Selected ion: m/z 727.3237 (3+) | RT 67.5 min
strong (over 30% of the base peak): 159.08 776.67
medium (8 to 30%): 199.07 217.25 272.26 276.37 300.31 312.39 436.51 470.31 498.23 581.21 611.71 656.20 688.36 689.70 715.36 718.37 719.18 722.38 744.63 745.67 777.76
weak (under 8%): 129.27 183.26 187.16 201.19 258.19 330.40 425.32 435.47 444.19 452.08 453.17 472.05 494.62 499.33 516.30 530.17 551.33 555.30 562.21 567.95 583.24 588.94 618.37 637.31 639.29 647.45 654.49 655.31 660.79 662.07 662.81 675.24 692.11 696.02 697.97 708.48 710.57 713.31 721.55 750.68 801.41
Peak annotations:
- y2 +EK, 276.37
- y4 +C[+57.0215]D, 551.33
- y5 +H, 688.36
- y6 +L, 801.41
- y9^2 +ETE, 581.21
- y10^2 +M[+15.9949], 654.49
- y12^2 +PF, 776.67
- b2 +ES, 217.25
- b3 +I, 330.40
- b2-H2O, 199.07
- b3-H2O, 312.39
- b4-H2O, 498.23
- b6-H2O, 708.48
- imm(W), 159.08
- b4-H2O M+1, 499.33
Candidate: ESIWLPFM[+15.9949]ETELHC[+57.0215]DEK
Confidence: 99%
Precursor mass error: -5.0 ppm; Matched intensity: 39%; Bond coverage: 9 of 16; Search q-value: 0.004; Species: Mus musculus

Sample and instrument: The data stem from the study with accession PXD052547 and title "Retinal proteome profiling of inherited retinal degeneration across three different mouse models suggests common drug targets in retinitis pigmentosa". The origin of the sample is Mus musculus. Recorded for this sample: material: retina; genotype: RhoP23H/WT heterozygous; health: retinitis pigmentosa model (autosomal dominant). The peptides result from digestion with trypsin. The mass spectrometer used was Orbitrap Fusion Lumos, with HCD as the fragmentation method. Fragment tolerance: 0.5 m/z.